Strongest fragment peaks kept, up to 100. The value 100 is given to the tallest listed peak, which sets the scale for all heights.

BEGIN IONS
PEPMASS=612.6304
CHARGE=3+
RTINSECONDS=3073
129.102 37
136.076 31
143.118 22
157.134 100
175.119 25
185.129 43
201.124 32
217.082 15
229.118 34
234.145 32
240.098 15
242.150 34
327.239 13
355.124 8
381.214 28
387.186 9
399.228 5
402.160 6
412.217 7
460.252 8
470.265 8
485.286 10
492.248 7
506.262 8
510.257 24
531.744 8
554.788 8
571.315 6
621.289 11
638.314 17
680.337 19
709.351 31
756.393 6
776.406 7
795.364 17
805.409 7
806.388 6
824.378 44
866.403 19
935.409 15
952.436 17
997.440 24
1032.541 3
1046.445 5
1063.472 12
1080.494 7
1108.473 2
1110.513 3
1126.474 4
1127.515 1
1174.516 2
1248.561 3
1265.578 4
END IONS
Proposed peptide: ALGLDTGQQQDAQEFSK
Match confidence: 99%
Alternative assignments: none
Elemental formula: C77H122N22O30
Calculated mass: 1834.8697 Da
Precursor mass error: -0.2 ppm
Explained intensity: 68%
Cleavages seen: 12 of 16
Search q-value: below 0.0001
Source protein: Ubiquitin carboxyl-terminal hydrolase 48 (Usp48, Q3V0C5)
Species: Mus musculus
Neutral mass: 1834.869 Da
Labelled peaks: {"234.145": "y2+ +SK", "381.214": "y3+ +F", "510.257": "y4+ +E", "638.314": "y5+ +Q", "709.351": "y6+ +A", "824.378": "y7+ +D", "952.436": "y8+ +Q", "1080.494": "y9+ +Q", "1265.578": "y11+ +GQ", "185.129": "b2+ +AL", "242.150": "b3+ +G", "470.265": "b5+ +LD", "571.315": "b6+ +T", "756.393": "b8+ +GQ", "129.102": "y1-H2O+", "492.248": "y4-H2O+", "621.289": "y5-NH3+", "935.409": "y8-NH3+", "1063.472": "y9-NH3+", "531.744": "y9-H2O++", "1248.561": "y11-NH3+", "1110.513": "b11-NH3+", "157.134": "a2+", "201.124": "internal-LD-CO", "217.082": "internal-DT", "229.118": "internal-LD", "387.186": "internal-GLDT", "402.160": "internal-DTGQ"}

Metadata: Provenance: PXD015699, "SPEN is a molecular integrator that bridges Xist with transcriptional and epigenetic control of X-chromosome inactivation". Sample from Mus musculus. Recorded for this sample: material: nuclear extract; extract: GFP-trap immunoprecipitate. The protein sample was treated with trypsin for digestion. Spectra from Q Exactive HF-X, fragmentation method HCD.